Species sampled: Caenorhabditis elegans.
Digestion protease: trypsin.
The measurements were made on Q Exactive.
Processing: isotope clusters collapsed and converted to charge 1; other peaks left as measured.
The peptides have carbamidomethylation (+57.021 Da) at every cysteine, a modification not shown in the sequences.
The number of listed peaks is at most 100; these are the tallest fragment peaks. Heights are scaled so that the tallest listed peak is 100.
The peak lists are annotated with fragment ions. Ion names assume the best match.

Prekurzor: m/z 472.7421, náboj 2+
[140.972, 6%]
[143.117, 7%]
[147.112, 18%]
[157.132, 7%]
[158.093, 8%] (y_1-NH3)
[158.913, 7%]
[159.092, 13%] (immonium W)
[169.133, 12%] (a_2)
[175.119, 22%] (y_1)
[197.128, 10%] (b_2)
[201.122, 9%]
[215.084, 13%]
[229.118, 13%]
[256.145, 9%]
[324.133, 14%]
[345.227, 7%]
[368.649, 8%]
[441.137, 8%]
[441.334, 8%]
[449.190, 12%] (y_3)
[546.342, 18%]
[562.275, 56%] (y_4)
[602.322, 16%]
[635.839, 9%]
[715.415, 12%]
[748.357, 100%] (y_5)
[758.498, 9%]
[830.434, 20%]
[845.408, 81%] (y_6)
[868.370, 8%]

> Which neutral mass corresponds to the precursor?
943.470 Da, calculated as (m/z − 1.00728) × 2.

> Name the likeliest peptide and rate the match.
VPWICNR (99%)

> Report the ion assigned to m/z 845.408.
That peak, m/z 845.408, is y_6: the last 6 residues (PWICNR), charge 1+.

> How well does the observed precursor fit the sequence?
Theoretical m/z = 472.7422, thus error = -0.2 ppm.

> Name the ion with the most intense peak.
It is y_5 at m/z 748.357: the last 5 residues (WICNR), charge 1+.